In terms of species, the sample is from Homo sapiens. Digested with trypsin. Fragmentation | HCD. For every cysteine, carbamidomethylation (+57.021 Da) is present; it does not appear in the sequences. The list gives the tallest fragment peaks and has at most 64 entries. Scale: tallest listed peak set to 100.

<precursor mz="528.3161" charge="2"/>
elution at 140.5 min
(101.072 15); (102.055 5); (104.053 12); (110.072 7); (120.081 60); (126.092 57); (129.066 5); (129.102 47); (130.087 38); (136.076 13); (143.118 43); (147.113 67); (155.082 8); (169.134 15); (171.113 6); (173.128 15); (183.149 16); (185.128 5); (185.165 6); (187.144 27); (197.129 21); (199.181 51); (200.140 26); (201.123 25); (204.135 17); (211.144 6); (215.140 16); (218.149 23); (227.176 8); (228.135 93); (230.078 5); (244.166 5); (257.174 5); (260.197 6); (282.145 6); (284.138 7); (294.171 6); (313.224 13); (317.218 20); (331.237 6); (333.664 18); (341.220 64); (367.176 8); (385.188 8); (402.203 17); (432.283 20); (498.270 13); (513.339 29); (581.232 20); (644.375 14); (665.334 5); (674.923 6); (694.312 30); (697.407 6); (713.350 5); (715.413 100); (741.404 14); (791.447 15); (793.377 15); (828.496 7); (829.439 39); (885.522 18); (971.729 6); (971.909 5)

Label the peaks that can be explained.
y1+ +K 147.113, y2+ +A 218.149, y3+ +L 331.237, y4+ +T 432.283, y6+ +PW 715.413, y7+ +L 828.496, y8+ +G 885.522, b1+ +[Acetyl]-K 171.113, b2+ +G 228.135, b3+ +L 341.220, y1-H2O+ 129.102, y1-NH3+ 130.087, y2-NH3+ 201.123, y6-H2O+ 697.407, a1+ 143.118, a2+ 200.140, a3+ 313.224, internal LP-CO 183.149, internal LA 185.128, internal TL-CO 187.144, internal TL-H2O 197.129, internal LP 211.144, internal TL 215.140, internal PW 284.138, internal PWT-H2O 367.176, internal PWT 385.188, internal LPWT 498.270

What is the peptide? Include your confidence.
[Acetyl]-KGLPWTLAK
Probability correct: 99%